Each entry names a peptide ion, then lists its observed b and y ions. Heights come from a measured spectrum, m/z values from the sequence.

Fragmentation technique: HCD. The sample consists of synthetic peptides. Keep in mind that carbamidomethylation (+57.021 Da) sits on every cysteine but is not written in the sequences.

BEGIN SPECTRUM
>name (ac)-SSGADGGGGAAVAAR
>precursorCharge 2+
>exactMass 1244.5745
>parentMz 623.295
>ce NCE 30
peak_mz	rel. int.	Annotation
175.119	26.0	y1
246.156	18.0	y2
274.103	64.0	b3
317.193	47.0	y3
345.140	23.0	b4
393.714	2.0	y10++
416.262	24.0	y4
451.228	3.0	y11++
486.746	3.0	y12++
487.299	31.0	y5
515.257	4.0	y13++
517.189	4.0	b6
558.336	13.0	y6
558.773	10.0	y14++
574.210	5.0	b7
615.357	30.0	y7
631.232	6.0	b8
672.379	47.0	y8
688.253	8.0	b9
729.400	53.0	y9
759.290	6.0	b10
786.422	100.0	y10
830.328	5.0	b11
901.449	100.0	y11
972.486	12.0	y12
END SPECTRUM

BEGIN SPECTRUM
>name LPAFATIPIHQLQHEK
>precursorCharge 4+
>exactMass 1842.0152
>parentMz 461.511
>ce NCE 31
peak_mz	rel. int.	Annotation
147.113	6.0	y1
211.144	11.0	b2
276.155	7.0	y2
282.181	6.0	b3
377.209	17.0	y9+++
413.214	10.0	y3
429.250	6.0	b4
460.241	61.0	y7++
500.287	10.0	b5
516.783	12.0	y8++
541.273	5.0	y4
565.309	100.0	y9++
566.310	14.0	b15+++
601.334	16.0	b6
621.851	5.0	y10++
654.357	13.0	y5
672.375	1.0	y11++
707.894	2.0	y12++
782.416	16.0	y6
919.474	20.0	y7
1032.558	2.0	y8
1129.611	5.0	y9
END SPECTRUM

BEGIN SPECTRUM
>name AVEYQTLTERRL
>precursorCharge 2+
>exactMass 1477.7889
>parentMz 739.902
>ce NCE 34
peak_mz	rel. int.	Annotation
171.113	100.0	b2
288.203	16.7	y2
300.155	75.0	b3
444.304	45.8	y3
444.767	4.2	y7++
463.219	8.3	b4
508.796	4.2	y8++
590.328	75.0	y9++
654.849	29.2	y10++
674.354	29.2	b11++
692.325	4.2	b6
704.383	8.3	y11++
888.526	16.7	y7
1016.585	12.5	y8
1179.648	8.3	y9
1308.691	8.3	y10
END SPECTRUM

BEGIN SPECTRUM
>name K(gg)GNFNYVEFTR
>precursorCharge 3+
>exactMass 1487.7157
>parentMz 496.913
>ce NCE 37
peak_mz	rel. int.	Annotation
175.119	21.0	y1
276.167	9.0	y2
300.167	6.0	b2
338.164	2.0	b5++
414.210	17.0	b3
419.696	1.0	b6++
423.235	32.0	y3
552.278	100.0	y4
561.278	17.0	b4
651.346	41.0	y5
675.321	22.0	b5
814.409	10.0	y6
838.384	10.0	b6
928.452	2.0	y7
END SPECTRUM

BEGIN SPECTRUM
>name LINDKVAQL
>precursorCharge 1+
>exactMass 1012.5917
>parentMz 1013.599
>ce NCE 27
peak_mz	rel. int.	Annotation
227.175	8.0	b2
341.218	8.0	b3
456.245	18.0	b4
558.361	9.0	y5
584.340	32.0	b5
673.388	5.0	y6
683.409	100.0	b6
754.446	56.0	b7
787.431	14.0	y7
882.504	45.0	b8
900.515	6.0	y8
END SPECTRUM

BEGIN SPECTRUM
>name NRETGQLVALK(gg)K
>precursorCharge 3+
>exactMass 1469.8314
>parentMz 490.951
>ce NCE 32
peak_mz	rel. int.	Annotation
147.113	3.0	y1
279.635	3.0	b5++
287.190	1.0	y4++
336.724	2.0	y5++
343.664	11.0	b6++
389.251	33.0	y2
400.206	9.0	b7++
449.741	1.0	b8++
501.242	8.0	b4
502.335	27.0	y3
558.263	20.0	b5
573.372	86.0	y4
672.440	40.0	y5
678.902	5.0	y11++
686.322	100.0	b6
785.524	12.0	y6
799.406	58.0	b7
898.474	4.0	b8
969.511	3.0	b9
END SPECTRUM

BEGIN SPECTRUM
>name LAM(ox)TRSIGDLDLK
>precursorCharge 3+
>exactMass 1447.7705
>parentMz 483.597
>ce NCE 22
peak_mz	rel. int.	Annotation
147.113	4.0	y1
185.128	19.0	b2
260.197	33.0	y2
295.160	2.0	b5++
330.682	1.0	y6++
332.164	2.0	b3
338.676	3.0	b6++
395.218	5.0	b7++
481.242	7.0	b9++
488.308	4.0	y4
508.790	2.0	y9++
537.784	1.0	b10++
559.314	15.0	y10++
589.313	1.0	b5
595.298	24.0	b11++
603.335	2.0	y5
632.832	100.0	y11++
660.356	16.0	y6
668.350	84.0	y12++
676.345	4.0	b6
789.429	3.0	b7
860.472	2.0	y8
END SPECTRUM

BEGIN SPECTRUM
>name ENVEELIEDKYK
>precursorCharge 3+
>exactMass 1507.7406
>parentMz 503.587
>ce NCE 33
peak_mz	rel. int.	Annotation
147.113	22.0	y1
219.639	2.0	y3++
244.093	19.0	b2
277.153	4.0	y4++
310.176	22.0	y2
341.674	4.0	y5++
343.161	5.0	b3
398.216	22.0	y6++
438.271	24.0	y3
454.758	21.0	y7++
472.204	4.0	b4
519.279	17.0	y8++
553.298	34.0	y4
583.801	27.0	y9++
600.293	1.0	b10++
601.246	5.0	b5
633.335	17.0	y10++
682.341	100.0	y5
690.356	3.0	y11++
714.330	2.0	b6
795.425	59.0	y6
908.509	21.0	y7
1037.551	11.0	y8
1166.594	4.0	y9
END SPECTRUM

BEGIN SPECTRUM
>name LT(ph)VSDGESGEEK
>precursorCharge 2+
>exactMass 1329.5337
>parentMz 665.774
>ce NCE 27
peak_mz	rel. int.	Annotation
147.113	5.0	y1
276.155	8.0	y2
295.105	18.0	b2
394.174	1.0	b3
405.198	1.0	y3
462.219	6.0	y4
469.191	2.0	y9++
481.206	1.0	b4
518.725	3.0	y10++
549.251	15.0	y5
596.233	2.0	b5
678.294	4.0	y6
735.316	27.0	y7
850.342	27.0	y8
937.375	100.0	y9
1036.443	40.0	y10
1217.457	4.0	y11
END SPECTRUM